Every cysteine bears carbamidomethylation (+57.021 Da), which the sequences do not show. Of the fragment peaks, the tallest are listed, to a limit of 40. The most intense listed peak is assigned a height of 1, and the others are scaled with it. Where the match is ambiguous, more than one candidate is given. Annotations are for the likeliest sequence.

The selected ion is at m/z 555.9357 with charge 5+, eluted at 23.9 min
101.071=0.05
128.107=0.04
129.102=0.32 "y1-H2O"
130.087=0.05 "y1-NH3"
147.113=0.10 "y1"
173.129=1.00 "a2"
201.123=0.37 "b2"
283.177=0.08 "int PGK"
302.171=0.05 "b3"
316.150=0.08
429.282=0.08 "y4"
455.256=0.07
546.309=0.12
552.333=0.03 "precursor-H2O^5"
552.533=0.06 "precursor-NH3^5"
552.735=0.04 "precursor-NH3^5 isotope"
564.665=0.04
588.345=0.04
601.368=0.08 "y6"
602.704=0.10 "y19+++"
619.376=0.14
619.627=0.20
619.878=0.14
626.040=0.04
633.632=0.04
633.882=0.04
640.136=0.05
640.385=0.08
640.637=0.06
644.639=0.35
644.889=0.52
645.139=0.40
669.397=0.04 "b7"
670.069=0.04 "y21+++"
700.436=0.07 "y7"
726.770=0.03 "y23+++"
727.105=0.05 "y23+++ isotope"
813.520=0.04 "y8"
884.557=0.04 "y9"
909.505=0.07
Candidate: TVTPAKAVTTPGKKGATPGKALVATPGKK
Conf.: probable
Not ruled out: none close
Formula: C124H219N35O36
Theoretical neutral mass: 2774.6382 Da
Precursor error: +1.4 ppm
Matched intensity: 51%
Backbone bonds with an ion: 12 of 28
Precursor neutral mass: 2774.642 Da

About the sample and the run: The sample derives from Homo sapiens. Experimental condition: strain: K562; material: cytoplasmic fraction; extract: total protein; method: nanoLC-MS/MS Q Exactive Plus, data-dependent; fraction: unfractionated. Digestion protease: trypsin. Note that fragmentation was by HCD.